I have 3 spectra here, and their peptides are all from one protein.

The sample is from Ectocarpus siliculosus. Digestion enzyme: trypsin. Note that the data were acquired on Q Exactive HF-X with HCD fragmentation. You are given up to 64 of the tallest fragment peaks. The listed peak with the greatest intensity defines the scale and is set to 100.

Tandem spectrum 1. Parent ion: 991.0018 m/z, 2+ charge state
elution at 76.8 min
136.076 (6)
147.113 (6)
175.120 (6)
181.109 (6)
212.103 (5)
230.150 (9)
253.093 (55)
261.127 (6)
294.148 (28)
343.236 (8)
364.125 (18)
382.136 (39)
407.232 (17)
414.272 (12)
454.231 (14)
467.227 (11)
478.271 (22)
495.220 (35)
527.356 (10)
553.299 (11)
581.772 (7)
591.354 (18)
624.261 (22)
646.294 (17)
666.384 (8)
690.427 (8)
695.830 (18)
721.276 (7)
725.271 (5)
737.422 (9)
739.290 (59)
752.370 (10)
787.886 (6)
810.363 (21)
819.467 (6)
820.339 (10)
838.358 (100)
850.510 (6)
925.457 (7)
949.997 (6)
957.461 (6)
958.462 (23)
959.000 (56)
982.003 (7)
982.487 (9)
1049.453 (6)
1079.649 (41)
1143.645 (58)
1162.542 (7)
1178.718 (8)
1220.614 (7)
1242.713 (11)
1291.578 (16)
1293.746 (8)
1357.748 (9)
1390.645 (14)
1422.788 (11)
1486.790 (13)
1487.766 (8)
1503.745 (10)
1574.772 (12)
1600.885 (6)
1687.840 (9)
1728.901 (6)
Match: HDEIEDVPNLEVLALM(+15.99)K
Confidence: very strong, 99%
Close rivals: none
Annotation:
y1+	147.11
y2+	294.15
y3+	407.23
y4+	478.27
y5+	591.35
y6+	690.43
y7+	819.47
y10+	1143.65
y11+	1242.71
y12+	1357.75
y13+	1486.79
y15+	1728.90
b2+	253.09
b3+	382.14
b4+	495.22
b5+	624.26
b6+	739.29
b7+	838.36
b9+	1049.45
b10+	1162.54
b10++	581.77
b11+	1291.58
b11++	646.29
b12+	1390.65
b12++	695.83
b13+	1503.75
b13++	752.37
b14+	1574.77
b14++	787.89
b15+	1687.84
y2-CH4SO+	230.15
y3-CH4SO+	343.24
y4-CH4SO+	414.27
y5-CH4SO+	527.36
y10-CH4SO+	1079.65
y11-CH4SO+	1178.72
y12-CH4SO+	1293.75
y13-CH4SO+	1422.79
b3-H2O+	364.13
b6-H2O+	721.28
b7-H2O+	820.34
a4+	467.23
a7+	810.36
precursor-CH4SO++	959.00
precursor-H2O++	982.00
precursor-NH3++	982.49
internal-PN	212.10
internal-LM(+15.99)	261.13
internal-PNLE	454.23
internal-PNLEV	553.30
internal-PNLEVL	666.38

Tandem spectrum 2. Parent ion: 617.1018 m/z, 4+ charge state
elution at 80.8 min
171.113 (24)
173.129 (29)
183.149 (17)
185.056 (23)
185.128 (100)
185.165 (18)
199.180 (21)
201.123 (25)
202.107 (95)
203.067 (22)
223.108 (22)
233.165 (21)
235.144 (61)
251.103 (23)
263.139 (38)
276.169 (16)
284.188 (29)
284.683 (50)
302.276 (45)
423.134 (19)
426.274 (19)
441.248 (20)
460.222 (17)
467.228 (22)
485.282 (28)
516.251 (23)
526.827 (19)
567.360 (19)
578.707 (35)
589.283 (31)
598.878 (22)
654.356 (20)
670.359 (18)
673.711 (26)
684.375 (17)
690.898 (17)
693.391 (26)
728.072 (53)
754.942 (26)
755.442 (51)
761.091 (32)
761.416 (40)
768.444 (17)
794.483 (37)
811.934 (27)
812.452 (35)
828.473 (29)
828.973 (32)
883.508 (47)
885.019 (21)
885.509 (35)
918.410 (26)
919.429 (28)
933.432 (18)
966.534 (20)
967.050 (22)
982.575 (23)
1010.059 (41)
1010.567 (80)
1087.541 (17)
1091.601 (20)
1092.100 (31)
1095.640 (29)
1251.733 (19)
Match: LAVYSYLFKEGVLVAKKDFFK
Confidence: very strong, 99%
Close rivals: none
Annotation:
y3+	441.25
y5+	684.38
y6+	812.45
y7+	883.51
y8+	982.58
y9+	1095.64
y11+	1251.73
y12++	690.90
y13++	754.94
y14++	828.47
y15++	885.02
y17++	1010.06
y17+++	673.71
y18++	1091.60
y18+++	728.07
y19+++	761.09
b2+	185.13
y2-H2O+	276.17
y14++ isotope	828.97
y17++ isotope	1010.57
y18++ isotope	1092.10

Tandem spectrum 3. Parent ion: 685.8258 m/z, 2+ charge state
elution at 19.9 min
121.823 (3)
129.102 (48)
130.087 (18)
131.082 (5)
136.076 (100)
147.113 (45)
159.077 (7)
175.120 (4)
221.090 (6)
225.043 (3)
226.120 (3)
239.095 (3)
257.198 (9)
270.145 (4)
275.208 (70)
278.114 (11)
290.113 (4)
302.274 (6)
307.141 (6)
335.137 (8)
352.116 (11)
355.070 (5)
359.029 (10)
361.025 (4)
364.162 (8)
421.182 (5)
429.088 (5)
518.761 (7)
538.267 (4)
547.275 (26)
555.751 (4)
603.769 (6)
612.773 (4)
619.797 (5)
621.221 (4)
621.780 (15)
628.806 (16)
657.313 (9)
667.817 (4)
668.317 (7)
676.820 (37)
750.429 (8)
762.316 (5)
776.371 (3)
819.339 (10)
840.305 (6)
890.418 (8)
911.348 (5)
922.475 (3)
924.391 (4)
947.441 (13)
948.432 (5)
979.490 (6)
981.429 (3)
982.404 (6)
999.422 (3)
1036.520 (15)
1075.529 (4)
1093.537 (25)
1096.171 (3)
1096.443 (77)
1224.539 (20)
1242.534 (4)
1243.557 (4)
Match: GGYGGGGDRFGDKK
Confidence: very strong, 99%
Close rivals: none
Annotation:
y1+	147.11
y2+	275.21
y6+	750.43
y8+	922.48
y9+	979.49
y10+	1036.52
y10++	518.76
y11+	1093.54
y11++	547.28
y12++	628.81
y13++	657.31
b3+	278.11
b4+	335.14
b8+	621.22
b10+	924.39
b11+	981.43
b12+	1096.44
b13+	1224.54
b13++	612.77
y1-H2O+	129.10
y1-NH3+	130.09
y2-H2O+	257.20
y11-H2O+	1075.53
y11-H2O++	538.27
y12-H2O++	619.80
b13-H2O++	603.77
a4+	307.14
precursor-H2O++	676.82
internal-GY	221.09
imm. Y	136.08

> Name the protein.
Plectin/eS10 N-terminal domain-containing protein (Esi_0071_0067, D7G639).

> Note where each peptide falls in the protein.
LAVYSYLFKEGVLVAKKDFFK (9-29), HDEIEDVPNLEVLALMK (32-48), GGYGGGGDRFGDKK (115-128).

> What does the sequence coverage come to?
Of the 160 residues in the protein, the peptides cover 52, or 32%.